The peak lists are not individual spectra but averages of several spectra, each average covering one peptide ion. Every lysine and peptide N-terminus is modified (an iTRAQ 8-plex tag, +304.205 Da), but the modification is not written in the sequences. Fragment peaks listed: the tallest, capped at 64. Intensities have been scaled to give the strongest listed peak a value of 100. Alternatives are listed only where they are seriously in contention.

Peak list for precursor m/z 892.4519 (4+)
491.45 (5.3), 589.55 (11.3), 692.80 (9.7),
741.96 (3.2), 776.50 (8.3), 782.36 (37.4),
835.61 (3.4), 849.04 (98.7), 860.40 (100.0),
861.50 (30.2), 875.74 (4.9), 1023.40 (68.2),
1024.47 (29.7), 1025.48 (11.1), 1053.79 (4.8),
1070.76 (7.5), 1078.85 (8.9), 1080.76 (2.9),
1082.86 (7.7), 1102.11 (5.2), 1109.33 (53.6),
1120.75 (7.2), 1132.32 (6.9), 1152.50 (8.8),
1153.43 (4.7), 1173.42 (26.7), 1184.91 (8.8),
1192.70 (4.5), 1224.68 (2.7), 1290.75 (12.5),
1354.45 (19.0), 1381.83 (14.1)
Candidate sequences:
  ADGPAGILAIGTANPENHVLQAEYPDYYFR (90%)
Modifications: only the fixed ones | Formula: C155[13C]7H240N41[15N]O49 | Calculated mass: 3565.7785 Da | Share of listed intensity explained: 52% | Bonds covered: 8 of 29 | Organism: Arabidopsis thaliana
Assignments:
| m/z | ion |
|---|---|
| 491.45 | b_2 |
| 776.50 | y_19+++ |
| 782.36 | y_12++ |
| 860.40 | y_6 |
| 861.50 | y_6 isotope |
| 1023.40 | y_7 |
| 1024.47 | y_7 isotope |
| 1070.76 | b_9 |
| 1152.50 | y_8 |
| 1153.43 | y_8 isotope |
| 1192.70 | y_20++ |
| 1354.45 | b_24++ |

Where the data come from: The sample analysed here came from Arabidopsis thaliana. Precursors were fragmented using CID. Fragment tolerance: 0.5 m/z.